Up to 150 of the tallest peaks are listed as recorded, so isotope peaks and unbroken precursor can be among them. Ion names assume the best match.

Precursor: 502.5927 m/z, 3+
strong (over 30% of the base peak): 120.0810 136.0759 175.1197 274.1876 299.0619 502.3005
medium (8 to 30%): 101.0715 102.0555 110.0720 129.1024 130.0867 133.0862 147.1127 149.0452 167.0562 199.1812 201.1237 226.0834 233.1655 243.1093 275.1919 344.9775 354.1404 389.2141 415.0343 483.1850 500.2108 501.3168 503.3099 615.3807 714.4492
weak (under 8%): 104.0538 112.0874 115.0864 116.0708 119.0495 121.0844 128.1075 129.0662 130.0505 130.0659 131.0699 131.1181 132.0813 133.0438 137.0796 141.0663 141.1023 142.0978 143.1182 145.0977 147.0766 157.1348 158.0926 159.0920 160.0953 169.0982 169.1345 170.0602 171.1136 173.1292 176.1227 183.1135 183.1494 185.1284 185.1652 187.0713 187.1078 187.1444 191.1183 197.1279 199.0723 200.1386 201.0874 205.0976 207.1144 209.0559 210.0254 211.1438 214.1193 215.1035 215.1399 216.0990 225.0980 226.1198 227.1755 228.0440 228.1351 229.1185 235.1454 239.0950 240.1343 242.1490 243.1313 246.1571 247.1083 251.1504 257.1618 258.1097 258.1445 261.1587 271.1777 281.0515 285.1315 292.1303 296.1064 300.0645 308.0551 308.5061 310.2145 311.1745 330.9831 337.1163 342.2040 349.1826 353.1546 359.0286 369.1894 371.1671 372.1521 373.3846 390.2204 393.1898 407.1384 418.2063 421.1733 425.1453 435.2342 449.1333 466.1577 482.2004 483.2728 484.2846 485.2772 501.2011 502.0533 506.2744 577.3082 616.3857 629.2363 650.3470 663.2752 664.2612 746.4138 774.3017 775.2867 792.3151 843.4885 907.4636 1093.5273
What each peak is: y1 +R = 175.12; y2 +V = 274.19; y3 +D = 389.21; y5 +LL = 615.38; y6 +V = 714.45; y7 +Q[Deamidated] = 843.49; b2 +QN = 243.11; b3 +Q = 371.17; b4 +E = 500.21; b5 +Y = 663.28; b6 +Q[Deamidated] = 792.32; y1-NH3 = 158.09; y2-NH3 = 257.16; y4-H2O = 484.28; y4-NH3 = 485.28; b2-H2O = 225.10; b2-NH3 = 226.08; b3-H2O = 353.15; b3-NH3 = 354.14; b4-H2O = 482.20; b4-NH3 = 483.19; b6-H2O = 774.30; b6-NH3 = 775.29; a1 = 101.07; internal DV-CO = 187.11; internal LL-CO = 199.18; internal Q[Deamidated]V-CO = 201.12; internal DV = 215.10; internal LL = 227.18; internal Q[Deamidated]V = 229.12; internal QE = 258.11; internal Q[Deamidated]VL = 342.20; internal NQE = 372.15; internal QEY = 421.17; Imm-E = 102.06; Imm-R-NH3 = 112.09; Imm-Y = 136.08; Imm-Y 13C = 137.08; y1 13C = 176.12; y2 13C = 275.19; y3 13C = 390.22; y5 13C = 616.39
Likeliest peptide: QNQEYQ[Deamidated]VLLDVR
Confidence: 0.95
Modified residues: deamidation on Q6
Calculated mass: 1504.7522 Da
Error: +2.7 ppm
Share of listed intensity explained: 43%
Backbone bonds with an ion: 9 of 11
Neutral mass: 1504.756 Da
Residues the ladder does not order: Q1-N2

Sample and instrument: The sample derives from Homo sapiens. Sample details: material: purified centrosomes; extract: centrosome fraction; method: nanoLC-MS/MS, Q Exactive. Proteolytic enzyme: trypsin. MS2 fragmentation method: HCD.